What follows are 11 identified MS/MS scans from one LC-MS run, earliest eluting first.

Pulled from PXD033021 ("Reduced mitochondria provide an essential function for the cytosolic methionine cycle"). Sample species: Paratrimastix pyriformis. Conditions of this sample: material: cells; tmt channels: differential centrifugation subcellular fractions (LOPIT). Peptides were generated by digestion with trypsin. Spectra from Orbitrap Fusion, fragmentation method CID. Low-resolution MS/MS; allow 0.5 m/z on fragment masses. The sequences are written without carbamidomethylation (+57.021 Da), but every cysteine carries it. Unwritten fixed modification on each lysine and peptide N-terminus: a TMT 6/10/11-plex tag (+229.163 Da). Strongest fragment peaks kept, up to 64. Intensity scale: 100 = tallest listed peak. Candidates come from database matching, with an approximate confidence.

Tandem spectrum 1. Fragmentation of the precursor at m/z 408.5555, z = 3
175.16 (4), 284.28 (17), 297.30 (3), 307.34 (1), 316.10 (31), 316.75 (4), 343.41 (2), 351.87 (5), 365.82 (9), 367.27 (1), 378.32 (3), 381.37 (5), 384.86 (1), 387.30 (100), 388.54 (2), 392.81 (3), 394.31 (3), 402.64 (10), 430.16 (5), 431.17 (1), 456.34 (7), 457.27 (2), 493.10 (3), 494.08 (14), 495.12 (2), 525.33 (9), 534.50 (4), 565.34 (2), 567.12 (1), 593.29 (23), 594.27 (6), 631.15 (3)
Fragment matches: [(175.16, "y1 +R"), (494.08, "y4 +GM[Oxidation]D"), (631.15, "y5 +H"), (316.10, "y5++"), (456.34, "b2 +LI"), (593.29, "b3 +H"), (297.30, "b3++"), (365.82, "b4++ +H"), (394.31, "b5++ +G"), (525.33, "b7++ +M[Oxidation]D"), (565.34, "a3"), (402.64, "prec-H2O+++"), (457.27, "b2 13C"), (495.12, "y4 13C"), (594.27, "b3 13C")]
First choice: LIHHGM[Oxidation]DR, 99%
Chemical formula: C49[13C]4H87N16[15N]O14S; Monoisotopic mass: 1222.6444 Da; Species: Paratrimastix pyriformis

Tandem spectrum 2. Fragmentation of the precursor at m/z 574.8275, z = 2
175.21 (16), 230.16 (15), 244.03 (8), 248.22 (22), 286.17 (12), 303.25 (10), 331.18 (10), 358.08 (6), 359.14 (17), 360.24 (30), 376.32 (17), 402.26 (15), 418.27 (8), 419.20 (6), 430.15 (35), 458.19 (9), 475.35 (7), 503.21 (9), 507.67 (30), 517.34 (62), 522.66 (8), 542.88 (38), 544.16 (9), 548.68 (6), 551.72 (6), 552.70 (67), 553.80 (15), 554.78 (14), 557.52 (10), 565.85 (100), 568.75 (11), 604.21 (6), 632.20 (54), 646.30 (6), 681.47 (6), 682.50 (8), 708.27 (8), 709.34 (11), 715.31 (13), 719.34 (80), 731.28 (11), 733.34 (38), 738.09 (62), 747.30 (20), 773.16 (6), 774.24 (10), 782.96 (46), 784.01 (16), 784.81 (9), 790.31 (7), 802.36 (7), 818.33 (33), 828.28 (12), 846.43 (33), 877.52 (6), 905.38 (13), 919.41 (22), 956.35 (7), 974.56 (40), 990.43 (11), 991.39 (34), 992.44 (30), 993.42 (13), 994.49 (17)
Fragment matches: [(175.21, "y1 +R"), (517.34, "y4 +TLQ"), (646.30, "y5 +E"), (747.30, "y6 +T"), (818.33, "y7 +A"), (331.18, "b1 +T"), (402.26, "b2 +A"), (503.21, "b3 +T"), (632.20, "b4 +E"), (733.34, "b5 +T"), (846.43, "b6 +L"), (974.56, "b7 +Q"), (286.17, "y2-NH3"), (715.31, "b5-H2O"), (828.28, "b6-H2O"), (956.35, "b7-H2O"), (475.35, "a3"), (604.21, "a4"), (303.25, "y2 or a1"), (565.85, "prec-H2O++")]
First choice: TATETLQR, 99%
Chemical formula: C45[13C]4H86N13[15N]O17; Monoisotopic mass: 1147.6400 Da; Species: Paratrimastix pyriformis

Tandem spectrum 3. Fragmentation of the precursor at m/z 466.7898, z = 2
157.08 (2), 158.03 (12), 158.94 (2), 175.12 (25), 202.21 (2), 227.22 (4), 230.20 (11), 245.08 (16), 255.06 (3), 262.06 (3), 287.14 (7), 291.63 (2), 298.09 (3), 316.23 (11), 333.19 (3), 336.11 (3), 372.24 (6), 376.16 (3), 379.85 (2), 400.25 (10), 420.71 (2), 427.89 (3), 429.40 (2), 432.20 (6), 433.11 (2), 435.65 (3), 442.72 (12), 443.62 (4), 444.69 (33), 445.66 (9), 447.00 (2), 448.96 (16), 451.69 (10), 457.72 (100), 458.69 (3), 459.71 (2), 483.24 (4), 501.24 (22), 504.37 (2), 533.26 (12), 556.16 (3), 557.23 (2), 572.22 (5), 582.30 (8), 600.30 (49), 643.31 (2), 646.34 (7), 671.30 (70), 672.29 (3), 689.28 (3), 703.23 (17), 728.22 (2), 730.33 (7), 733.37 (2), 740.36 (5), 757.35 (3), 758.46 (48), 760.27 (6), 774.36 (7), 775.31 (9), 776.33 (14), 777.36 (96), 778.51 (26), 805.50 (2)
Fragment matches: [(175.12, "y1 +R"), (262.06, "y2 +S"), (333.19, "y3 +A"), (432.20, "y4 +V"), (533.26, "y5 +T"), (646.34, "y6 +L"), (287.14, "b1 +G"), (400.25, "b2 +L"), (501.24, "b3 +T"), (600.30, "b4 +V"), (671.30, "b5 +A"), (758.46, "b6 +S"), (158.03, "y1-NH3"), (245.08, "y2-NH3"), (483.24, "b3-H2O"), (582.30, "b4-H2O"), (740.36, "b6-H2O"), (372.24, "a2"), (457.72, "prec-H2O++"), (433.11, "y4 13C"), (672.29, "b5 13C")]
First choice: GLTVASR, 99%
Chemical formula: C37[13C]4H74N11[15N]O12; Monoisotopic mass: 931.5654 Da; Species: Paratrimastix pyriformis

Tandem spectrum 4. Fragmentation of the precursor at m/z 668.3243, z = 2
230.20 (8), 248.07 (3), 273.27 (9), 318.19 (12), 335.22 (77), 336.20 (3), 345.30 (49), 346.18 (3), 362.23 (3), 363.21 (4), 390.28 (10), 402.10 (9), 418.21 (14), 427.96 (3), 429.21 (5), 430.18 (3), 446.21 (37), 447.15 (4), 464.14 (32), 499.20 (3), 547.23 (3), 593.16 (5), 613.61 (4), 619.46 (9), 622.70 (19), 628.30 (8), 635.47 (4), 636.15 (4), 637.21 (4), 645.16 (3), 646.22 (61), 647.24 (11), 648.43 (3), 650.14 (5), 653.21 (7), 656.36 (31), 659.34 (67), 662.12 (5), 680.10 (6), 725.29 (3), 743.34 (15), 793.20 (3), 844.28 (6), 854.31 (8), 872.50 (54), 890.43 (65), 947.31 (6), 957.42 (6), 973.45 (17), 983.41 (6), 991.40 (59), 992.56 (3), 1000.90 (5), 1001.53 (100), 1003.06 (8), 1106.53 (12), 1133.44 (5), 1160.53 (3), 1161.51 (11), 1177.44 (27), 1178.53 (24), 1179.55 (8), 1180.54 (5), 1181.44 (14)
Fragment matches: [(335.22, "y2 +CR"), (464.14, "y3 +E"), (593.16, "y4 +E"), (890.43, "y7 +PLS"), (991.40, "y8 +T"), (345.30, "b1 +D"), (446.21, "b2 +T"), (656.36, "b4 +PL"), (743.34, "b5 +S"), (872.50, "b6 +E"), (1001.53, "b7 +E"), (1161.51, "b8 +C"), (318.19, "y2-NH3"), (429.21, "b2-NH3"), (725.29, "b5-H2O"), (983.41, "b7-H2O"), (418.21, "a2"), (973.45, "y8-H2O or a7"), (659.34, "prec-H2O++"), (992.56, "y8 13C")]
First choice: DTPLSEECR, 99%
Chemical formula: C51[13C]4H91N14[15N]O21S; Monoisotopic mass: 1334.6339 Da; Species: Paratrimastix pyriformis

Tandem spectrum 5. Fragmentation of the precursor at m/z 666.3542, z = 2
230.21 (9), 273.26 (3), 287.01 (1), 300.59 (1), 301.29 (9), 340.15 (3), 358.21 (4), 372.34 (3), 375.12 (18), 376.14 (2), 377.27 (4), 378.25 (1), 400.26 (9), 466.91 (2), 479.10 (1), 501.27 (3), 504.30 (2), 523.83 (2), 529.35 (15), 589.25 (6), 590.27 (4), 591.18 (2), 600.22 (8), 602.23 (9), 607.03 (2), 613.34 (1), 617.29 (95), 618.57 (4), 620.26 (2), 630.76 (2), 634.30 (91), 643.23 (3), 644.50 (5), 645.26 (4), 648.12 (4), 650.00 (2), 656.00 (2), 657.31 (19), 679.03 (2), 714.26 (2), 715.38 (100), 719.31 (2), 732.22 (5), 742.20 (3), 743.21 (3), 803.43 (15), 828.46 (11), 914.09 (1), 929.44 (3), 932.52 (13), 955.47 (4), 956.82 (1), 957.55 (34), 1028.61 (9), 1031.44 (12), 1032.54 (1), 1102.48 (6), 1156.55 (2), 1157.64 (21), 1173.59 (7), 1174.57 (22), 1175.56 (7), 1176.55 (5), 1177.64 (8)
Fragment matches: [(375.12, "y3 +AER"), (504.30, "y4 +E"), (617.29, "y5 +L"), (732.22, "y6 +D"), (803.43, "y7 +A"), (932.52, "y8 +E"), (1031.44, "y9 +V"), (301.29, "b1 +A"), (400.26, "b2 +V"), (529.35, "b3 +E"), (715.38, "b5 +AD"), (828.46, "b6 +L"), (957.55, "b7 +E"), (1028.61, "b8 +A"), (1157.64, "b9 +E"), (273.26, "a1"), (372.34, "a2"), (501.27, "a3"), (929.44, "a7"), (657.31, "prec-H2O++"), (376.14, "y3 13C"), (1032.54, "y9 13C")]
First choice: AVEADLEAER, 99%
Chemical formula: C53[13C]4H95N14[15N]O21; Monoisotopic mass: 1330.6931 Da; Species: Paratrimastix pyriformis

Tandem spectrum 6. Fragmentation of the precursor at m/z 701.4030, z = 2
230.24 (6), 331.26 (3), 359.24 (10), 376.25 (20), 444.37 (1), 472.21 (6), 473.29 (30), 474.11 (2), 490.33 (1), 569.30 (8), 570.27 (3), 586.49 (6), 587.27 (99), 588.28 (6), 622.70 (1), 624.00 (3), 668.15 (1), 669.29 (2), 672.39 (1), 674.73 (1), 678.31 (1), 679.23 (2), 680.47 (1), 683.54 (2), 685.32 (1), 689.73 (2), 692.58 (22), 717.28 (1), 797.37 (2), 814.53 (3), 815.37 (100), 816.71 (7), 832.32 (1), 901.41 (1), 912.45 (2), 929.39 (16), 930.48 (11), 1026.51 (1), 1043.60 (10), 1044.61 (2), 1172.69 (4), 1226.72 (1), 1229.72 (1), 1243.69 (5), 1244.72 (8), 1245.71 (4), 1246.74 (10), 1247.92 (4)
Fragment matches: [(376.25, "y1 +K"), (473.29, "y2 +P"), (930.48, "y6"), (1043.60, "y7 +L"), (472.21, "b2 +EL"), (929.39, "b6"), (331.26, "a1"), (359.24, "b1 or y1-NH3"), (587.27, "b3 or y3"), (815.37, "y5 or b5"), (692.58, "prec-H2O++"), (474.11, "y2 13C"), (1044.61, "y7 13C")]
First choice: ELDIDNPK, 99%
Chemical formula: C56[13C]8H106N12[15N]2O20; Monoisotopic mass: 1400.7917 Da; Species: Paratrimastix pyriformis

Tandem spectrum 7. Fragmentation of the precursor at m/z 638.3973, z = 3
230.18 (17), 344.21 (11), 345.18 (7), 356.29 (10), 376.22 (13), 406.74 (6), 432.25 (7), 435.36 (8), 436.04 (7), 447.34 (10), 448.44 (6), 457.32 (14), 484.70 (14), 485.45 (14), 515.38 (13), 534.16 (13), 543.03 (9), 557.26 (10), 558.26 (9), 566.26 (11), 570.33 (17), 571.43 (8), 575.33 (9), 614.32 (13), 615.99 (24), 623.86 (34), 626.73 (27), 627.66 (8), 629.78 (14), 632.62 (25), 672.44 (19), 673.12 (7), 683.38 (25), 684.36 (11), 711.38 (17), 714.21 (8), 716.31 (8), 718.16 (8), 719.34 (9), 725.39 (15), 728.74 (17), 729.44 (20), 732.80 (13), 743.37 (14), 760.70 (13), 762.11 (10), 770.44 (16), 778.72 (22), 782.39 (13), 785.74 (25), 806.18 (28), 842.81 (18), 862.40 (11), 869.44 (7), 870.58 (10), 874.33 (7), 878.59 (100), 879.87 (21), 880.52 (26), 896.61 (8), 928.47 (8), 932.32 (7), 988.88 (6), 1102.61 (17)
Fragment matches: [(376.22, "y1 +K"), (566.26, "y9++"), (615.99, "y10++ +V"), (672.44, "y11++ +L"), (729.44, "y12++ +I"), (785.74, "y13++ +L"), (344.21, "b1 +N"), (457.32, "b2 +L"), (570.33, "b3 +I"), (683.38, "b4 +L"), (782.39, "b5 +V"), (896.61, "b7 +GG"), (543.03, "b9++ +MG"), (515.38, "y2-NH3"), (614.32, "y3-NH3"), (711.38, "y4-NH3"), (869.44, "y6-NH3"), (878.59, "b7-H2O"), (632.62, "prec-H2O+++"), (571.43, "b3 13C"), (684.36, "b4 13C")]
First choice: NLILVGGMGTPVRK, 99%
Chemical formula: C80[13C]8H155N21[15N]2O21S; Monoisotopic mass: 1912.1698 Da; Species: Paratrimastix pyriformis

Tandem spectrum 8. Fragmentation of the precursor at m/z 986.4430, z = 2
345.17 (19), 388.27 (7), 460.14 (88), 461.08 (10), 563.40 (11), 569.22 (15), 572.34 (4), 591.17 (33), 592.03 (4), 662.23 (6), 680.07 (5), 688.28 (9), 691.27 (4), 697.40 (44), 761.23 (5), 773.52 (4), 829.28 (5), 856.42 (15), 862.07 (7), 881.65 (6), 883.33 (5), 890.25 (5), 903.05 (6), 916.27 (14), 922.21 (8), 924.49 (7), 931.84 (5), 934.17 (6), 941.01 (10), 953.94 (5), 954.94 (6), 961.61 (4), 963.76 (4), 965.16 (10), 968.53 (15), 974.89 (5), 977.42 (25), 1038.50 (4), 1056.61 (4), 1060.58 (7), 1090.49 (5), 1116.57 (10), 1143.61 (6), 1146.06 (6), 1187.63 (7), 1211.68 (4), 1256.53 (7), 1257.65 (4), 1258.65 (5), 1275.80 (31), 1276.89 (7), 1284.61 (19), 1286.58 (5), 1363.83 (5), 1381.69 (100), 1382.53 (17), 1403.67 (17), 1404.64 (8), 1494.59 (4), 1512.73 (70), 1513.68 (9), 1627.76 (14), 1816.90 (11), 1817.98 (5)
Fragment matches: [(569.22, "y4"), (829.28, "y6 +ME"), (916.27, "y7 +S"), (1116.57, "y9 +TV"), (1187.63, "y10 +A"), (1284.61, "y11 +P"), (1381.69, "y12 +P"), (691.27, "y12++"), (1512.73, "y13 +M"), (1627.76, "y14 +D"), (345.17, "b1 +D"), (460.14, "b2 +D"), (591.17, "b3 +M"), (688.28, "b4 +P"), (856.42, "b6 +PA"), (1056.61, "b8 +TV"), (1143.61, "b9 +S"), (1403.67, "b11 +ME"), (1494.59, "y13-H2O"), (1038.50, "b8-H2O"), (1256.53, "b10-H2O"), (563.40, "a3"), (977.42, "prec-H2O++"), (461.08, "b2 13C"), (592.03, "b3 13C"), (1257.65, "b10-H2O 13C"), (1382.53, "y12 13C"), (1404.64, "b11 13C"), (1513.68, "y13 13C")]
First choice: DDMPPATVSMESFCR, 99%
Chemical formula: C79[13C]4H131N20[15N]O28S3; Monoisotopic mass: 1970.8739 Da; Species: Paratrimastix pyriformis

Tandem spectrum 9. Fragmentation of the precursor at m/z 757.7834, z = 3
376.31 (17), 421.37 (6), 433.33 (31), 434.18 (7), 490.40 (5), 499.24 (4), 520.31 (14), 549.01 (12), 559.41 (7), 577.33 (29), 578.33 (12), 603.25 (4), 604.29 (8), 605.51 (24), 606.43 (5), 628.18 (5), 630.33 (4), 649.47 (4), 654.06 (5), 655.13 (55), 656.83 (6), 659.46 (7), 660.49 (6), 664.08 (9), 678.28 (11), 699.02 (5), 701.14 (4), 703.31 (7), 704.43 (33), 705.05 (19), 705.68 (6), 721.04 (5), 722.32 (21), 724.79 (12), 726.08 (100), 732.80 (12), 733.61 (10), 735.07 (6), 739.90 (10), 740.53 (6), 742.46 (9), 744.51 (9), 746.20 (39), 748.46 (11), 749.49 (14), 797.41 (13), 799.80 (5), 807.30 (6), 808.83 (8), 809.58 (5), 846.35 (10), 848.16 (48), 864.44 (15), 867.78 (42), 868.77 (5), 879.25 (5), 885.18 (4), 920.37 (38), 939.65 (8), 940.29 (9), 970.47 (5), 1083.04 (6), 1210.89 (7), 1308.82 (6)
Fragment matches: [(376.31, "y1 +K"), (433.33, "y2 +G"), (520.31, "y3 +S"), (577.33, "y4 +G"), (678.28, "y5 +T"), (864.44, "y7 +GE"), (549.01, "b8++"), (605.51, "b9++ +I"), (1308.82, "b10 +V"), (655.13, "b10++"), (704.43, "b11++ +V"), (732.80, "b12++ +G"), (797.41, "b13++ +E"), (848.16, "b14++ +T"), (920.37, "b16++ +GS"), (559.41, "y4-H2O"), (846.35, "y7-H2O"), (749.49, "y13-H2O++"), (867.78, "b15-H2O++"), (939.65, "b17-H2O++"), (434.18, "y2 13C"), (578.33, "y4 13C")]
First choice: VLAENQIVIVVGETGSGK, 90%
Chemical formula: C95[13C]8H177N23[15N]2O31; Monoisotopic mass: 2270.3251 Da; Species: Paratrimastix pyriformis

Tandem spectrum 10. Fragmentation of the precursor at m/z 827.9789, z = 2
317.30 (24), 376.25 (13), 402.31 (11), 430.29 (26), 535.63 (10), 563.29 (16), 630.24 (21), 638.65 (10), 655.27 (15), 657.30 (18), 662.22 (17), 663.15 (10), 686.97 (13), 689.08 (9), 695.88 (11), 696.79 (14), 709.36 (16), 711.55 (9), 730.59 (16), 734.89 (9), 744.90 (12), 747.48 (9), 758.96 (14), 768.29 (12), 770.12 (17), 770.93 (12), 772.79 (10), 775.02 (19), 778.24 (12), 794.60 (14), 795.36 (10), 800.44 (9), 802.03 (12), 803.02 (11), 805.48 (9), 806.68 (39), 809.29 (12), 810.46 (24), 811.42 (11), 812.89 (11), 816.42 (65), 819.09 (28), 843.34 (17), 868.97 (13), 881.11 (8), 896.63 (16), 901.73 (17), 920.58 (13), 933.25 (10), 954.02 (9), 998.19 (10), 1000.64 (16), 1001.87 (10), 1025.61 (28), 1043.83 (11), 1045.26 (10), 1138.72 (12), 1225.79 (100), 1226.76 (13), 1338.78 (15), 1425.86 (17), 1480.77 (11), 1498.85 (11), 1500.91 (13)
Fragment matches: [(630.24, "y5"), (1000.64, "y8 +LQE"), (1225.79, "y10 +PQ"), (1338.78, "y11 +L"), (317.30, "b1 +S"), (430.29, "b2 +L"), (655.27, "b4 +PQ"), (896.63, "b6 +LQ"), (1025.61, "b7 +E"), (1138.72, "b8 +L"), (1480.77, "b11 +WVG"), (402.31, "a2"), (819.09, "prec-H2O++"), (1226.76, "y10 13C")]
First choice: SLPQLQELWVGR, 99%
Chemical formula: C73[13C]4H124N19[15N]O20; Monoisotopic mass: 1653.9405 Da; Species: Paratrimastix pyriformis

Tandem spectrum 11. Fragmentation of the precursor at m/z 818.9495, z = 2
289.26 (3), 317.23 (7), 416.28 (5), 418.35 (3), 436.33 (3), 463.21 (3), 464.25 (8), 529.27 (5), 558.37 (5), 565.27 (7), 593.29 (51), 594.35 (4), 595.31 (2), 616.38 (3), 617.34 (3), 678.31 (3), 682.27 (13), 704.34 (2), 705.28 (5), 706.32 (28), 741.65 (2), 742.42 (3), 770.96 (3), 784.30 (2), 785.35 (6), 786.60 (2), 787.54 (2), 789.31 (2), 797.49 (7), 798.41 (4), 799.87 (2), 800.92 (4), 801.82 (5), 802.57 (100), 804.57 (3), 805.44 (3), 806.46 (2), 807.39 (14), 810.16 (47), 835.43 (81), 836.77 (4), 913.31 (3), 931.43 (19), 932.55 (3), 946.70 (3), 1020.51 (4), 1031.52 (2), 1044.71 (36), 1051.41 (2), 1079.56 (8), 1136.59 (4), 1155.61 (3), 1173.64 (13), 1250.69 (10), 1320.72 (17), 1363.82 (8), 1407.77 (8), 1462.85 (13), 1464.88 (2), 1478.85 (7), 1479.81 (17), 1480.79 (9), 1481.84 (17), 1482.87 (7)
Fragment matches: [(558.37, "y5"), (802.57, "y7 +PF"), (931.43, "y8 +E"), (1044.71, "y9 +L"), (1173.64, "y10 +E"), (1320.72, "y11 +F"), (317.23, "b1 +S"), (464.25, "b2 +F"), (593.29, "b3 +E"), (706.32, "b4 +L"), (835.43, "b5 +E"), (932.55, "b6 +P"), (1079.56, "b7 +F"), (1136.59, "b8 +G"), (1250.69, "b9 +N"), (1363.82, "b10 +L"), (1462.85, "b11 +V"), (785.35, "y7-NH3"), (1155.61, "y10-H2O"), (289.26, "a1"), (436.33, "a2"), (565.27, "a3"), (807.39, "a5"), (810.16, "prec-H2O++"), (594.35, "b3 13C")]
First choice: SFELEPFGNLVR, 99%
Chemical formula: C73[13C]4H118N17[15N]O21; Monoisotopic mass: 1635.8823 Da; Species: Paratrimastix pyriformis